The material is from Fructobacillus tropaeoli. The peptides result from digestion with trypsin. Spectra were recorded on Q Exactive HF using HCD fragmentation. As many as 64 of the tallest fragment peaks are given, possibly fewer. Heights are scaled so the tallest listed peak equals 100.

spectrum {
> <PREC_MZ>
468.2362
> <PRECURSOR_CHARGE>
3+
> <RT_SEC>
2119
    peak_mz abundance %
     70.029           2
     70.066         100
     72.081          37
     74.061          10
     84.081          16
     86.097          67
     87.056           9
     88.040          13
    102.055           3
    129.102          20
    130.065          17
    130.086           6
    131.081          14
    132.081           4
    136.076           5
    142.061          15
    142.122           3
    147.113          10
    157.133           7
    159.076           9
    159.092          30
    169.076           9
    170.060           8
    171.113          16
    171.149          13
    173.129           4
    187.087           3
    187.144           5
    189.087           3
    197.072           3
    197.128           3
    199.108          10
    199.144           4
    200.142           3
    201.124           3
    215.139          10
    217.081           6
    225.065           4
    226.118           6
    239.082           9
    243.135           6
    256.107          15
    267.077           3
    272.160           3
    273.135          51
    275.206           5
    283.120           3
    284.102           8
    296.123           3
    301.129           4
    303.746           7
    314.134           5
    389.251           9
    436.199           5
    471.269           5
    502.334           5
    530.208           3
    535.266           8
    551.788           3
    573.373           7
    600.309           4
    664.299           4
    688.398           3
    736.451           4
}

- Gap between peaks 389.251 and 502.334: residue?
  The residue mass of leucine or isoleucine (L/I) is 113.084, which matches the gap of 113.083.

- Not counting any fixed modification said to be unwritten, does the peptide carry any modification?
  No reportable modification.

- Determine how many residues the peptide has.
  Residues: 12.

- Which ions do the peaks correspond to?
  147.113 y1+ +K; 74.061 y1++; 275.206 y2+ +K; 389.251 y3+ +N; 502.334 y4+ +L; 573.373 y5+ +A; 688.398 y6+ +D; 551.788 y10++; 301.129 b2+ +NW; 129.102 y1-H2O+; 130.086 y1-NH3+; 283.120 b2-H2O+; 284.102 b2-NH3+; 87.056 a1+; 273.135 a2+; 171.113 int PT-CO; 189.087 int TD-CO; 199.108 int PT; 217.081 int TD; 296.123 int PTD-H2O; 314.134 int PTD; 530.208 int PTDTD; 70.066 imm. P; 84.081 imm. K-NH3; 86.097 imm. L/I; 88.040 imm. D; 159.092 imm. W

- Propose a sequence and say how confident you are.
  {"NWPTDTDALNKK": "very strong, 99%"}

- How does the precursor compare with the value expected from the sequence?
  The deviation from the calculated m/z of 468.2369 is -1.5 ppm.

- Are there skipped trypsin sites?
  1 in total, after K11.